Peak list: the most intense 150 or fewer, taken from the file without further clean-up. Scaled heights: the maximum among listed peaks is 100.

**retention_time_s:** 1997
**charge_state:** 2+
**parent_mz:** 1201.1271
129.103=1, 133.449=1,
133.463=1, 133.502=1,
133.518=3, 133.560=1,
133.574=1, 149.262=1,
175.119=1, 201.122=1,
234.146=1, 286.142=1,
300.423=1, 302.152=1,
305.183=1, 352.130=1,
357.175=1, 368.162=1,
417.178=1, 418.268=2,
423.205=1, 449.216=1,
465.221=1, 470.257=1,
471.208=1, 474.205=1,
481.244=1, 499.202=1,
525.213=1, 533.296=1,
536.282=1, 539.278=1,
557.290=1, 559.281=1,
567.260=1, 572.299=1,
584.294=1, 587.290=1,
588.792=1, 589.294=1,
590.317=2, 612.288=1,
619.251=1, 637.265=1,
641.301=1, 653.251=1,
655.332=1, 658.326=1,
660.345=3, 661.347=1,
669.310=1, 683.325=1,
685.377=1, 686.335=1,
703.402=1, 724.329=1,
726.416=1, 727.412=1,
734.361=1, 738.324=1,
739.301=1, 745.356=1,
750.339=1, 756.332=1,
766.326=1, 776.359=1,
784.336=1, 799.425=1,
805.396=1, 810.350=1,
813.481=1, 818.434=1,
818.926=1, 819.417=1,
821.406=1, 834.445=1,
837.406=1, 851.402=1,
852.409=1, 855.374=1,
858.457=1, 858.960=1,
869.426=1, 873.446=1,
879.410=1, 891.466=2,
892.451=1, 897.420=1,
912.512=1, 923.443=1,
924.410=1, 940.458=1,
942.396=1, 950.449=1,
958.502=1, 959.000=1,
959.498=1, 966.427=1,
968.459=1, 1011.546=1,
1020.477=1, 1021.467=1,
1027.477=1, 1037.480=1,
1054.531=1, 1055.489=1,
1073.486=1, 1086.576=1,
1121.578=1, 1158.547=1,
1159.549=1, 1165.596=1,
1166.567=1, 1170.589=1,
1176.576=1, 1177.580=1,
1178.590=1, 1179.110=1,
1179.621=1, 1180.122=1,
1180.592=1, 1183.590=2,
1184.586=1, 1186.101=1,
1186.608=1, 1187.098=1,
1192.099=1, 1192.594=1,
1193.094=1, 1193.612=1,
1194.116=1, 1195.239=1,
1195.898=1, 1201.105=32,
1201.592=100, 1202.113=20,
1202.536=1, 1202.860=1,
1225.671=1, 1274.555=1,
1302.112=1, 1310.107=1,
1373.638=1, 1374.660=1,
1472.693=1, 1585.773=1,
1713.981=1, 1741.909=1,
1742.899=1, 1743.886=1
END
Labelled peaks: y1+ +R (175.12) | y7+ (660.35) | y11+ (1020.48) | y12+ +R (1176.58) | y12++ (588.79) | y17++ (858.46) | y19++ +AE (958.50) | b2+ +SL (201.12) | b6+ (557.29) | b7+ +E (686.34) | b8+ +I (799.43) | b9+ +I (912.51) | b12+ +VVD (1225.67) | b17+ (1741.91) | y12-H2O+ (1158.55) | y12-NH3+ (1159.55) | y13-NH3+ (1274.56) | y14-NH3+ (1373.64) | y15-NH3+ (1472.69) | y16-NH3+ (1585.77) | b6-H2O+ (539.28) | b18-NH3++ (891.47) | parent-H2O++ (1192.10) | parent-NH3++ (1192.59) | internal-VGE (286.14) | y12++ 13C (589.29) | y7+ 13C (661.35) | y17++ 13C (858.96) | y19++ 13C (959.00) | y19++ 13C2 (959.50) | y12+ 13C (1177.58) | y12+ 13C2 (1178.59) | parent-NH3++ 13C (1193.09) | b17+ 13C (1742.90)
Potential peptides:
#1 SLVGEAEIIVVDRGSTDGTANAAR (fairly high)
Precursor error: +6.3 ppm; Cleavages seen: 10 of 23; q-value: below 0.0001; Protein: Glycosyl transferase, group 2 family protein (DVU_2059, Q72AD8); Location: 32-55; Observed mass: 2400.240 Da; Residues whose order the peaks leave open: S1-L2, V3-E5, V10-D12, G14-D17, G18-A23

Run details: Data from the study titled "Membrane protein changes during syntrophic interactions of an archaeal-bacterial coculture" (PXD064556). Organisms in this study: Nitratidesulfovibrio vulgaris str. Hildenborough and Methanococcus maripaludis S2. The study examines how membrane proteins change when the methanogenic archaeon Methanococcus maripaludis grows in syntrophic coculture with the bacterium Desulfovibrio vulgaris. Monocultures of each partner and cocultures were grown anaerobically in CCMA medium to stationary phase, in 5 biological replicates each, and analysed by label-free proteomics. Conditions of this sample: material: whole cells; medium: CCMA medium, anaerobic, 37 °C; time: stationary phase. Proteins were proteolysed with trypsin. MS/MS on Orbitrap Exploris 480, fragmentation by HCD.